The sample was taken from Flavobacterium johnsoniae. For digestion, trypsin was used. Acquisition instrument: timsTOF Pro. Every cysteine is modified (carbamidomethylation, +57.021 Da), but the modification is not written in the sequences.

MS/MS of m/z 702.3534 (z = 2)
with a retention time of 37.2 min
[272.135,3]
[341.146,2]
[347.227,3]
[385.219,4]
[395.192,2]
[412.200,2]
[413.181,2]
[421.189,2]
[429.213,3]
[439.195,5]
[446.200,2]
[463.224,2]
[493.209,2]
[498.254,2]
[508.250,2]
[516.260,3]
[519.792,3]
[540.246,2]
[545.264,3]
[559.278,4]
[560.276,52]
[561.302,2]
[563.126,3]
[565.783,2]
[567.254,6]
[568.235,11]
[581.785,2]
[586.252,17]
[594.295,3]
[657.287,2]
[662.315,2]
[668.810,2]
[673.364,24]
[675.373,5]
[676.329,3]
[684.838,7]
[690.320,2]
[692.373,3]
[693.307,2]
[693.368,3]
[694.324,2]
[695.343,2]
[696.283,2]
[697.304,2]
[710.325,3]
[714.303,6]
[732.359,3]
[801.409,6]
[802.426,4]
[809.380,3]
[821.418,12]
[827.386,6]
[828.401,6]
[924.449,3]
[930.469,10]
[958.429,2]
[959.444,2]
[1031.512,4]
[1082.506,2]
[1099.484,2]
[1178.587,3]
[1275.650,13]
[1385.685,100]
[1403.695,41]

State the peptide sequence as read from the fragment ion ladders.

Converting the precursor at m/z 702.3534 (2+) to neutral mass gives 1402.692 Da.

Reading the y ions from the C-terminus, with water plus a proton (19.018) as the start:
y 463.224: +444.206 = a gap (residues unknown)
y 560.276: +97.052 = P
y 673.364: +113.088 = L/I
y 801.409: +128.045 = Q
y 930.469: +129.060 = E
y 1031.512: +101.043 = T
y 1178.587: +147.075 = F
y 1275.650: +97.063 = P
From the last y ion to the intact peptide (MH+): 128.05 = Q

Together the steps give QPFTEQLP[gap 444.206], with each open stretch written as its mass. Mass does not tell L from I, so L stands for either.

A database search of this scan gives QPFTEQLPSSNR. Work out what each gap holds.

Gap 444.206 -> SSNR (444.208)
Calculated mass 1402.684 Da; observed 1402.692 Da.

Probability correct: 99%
Ion assignments: 560.276 -> y5 | 1403.695 -> p | 673.364 -> y6 | 586.252 -> b5-17 | 1275.650 -> y11 | 930.469 -> y8 | 827.386 -> b7-17 | 801.409 -> y7 | 714.303 -> b6-17 | 1031.512 -> y9 | 516.260 -> y9(2+) | 924.449 -> b8-17 | 1178.587 -> y10 | 272.135 -> y2-17 | 463.224 -> y4 | 446.200 -> y4-17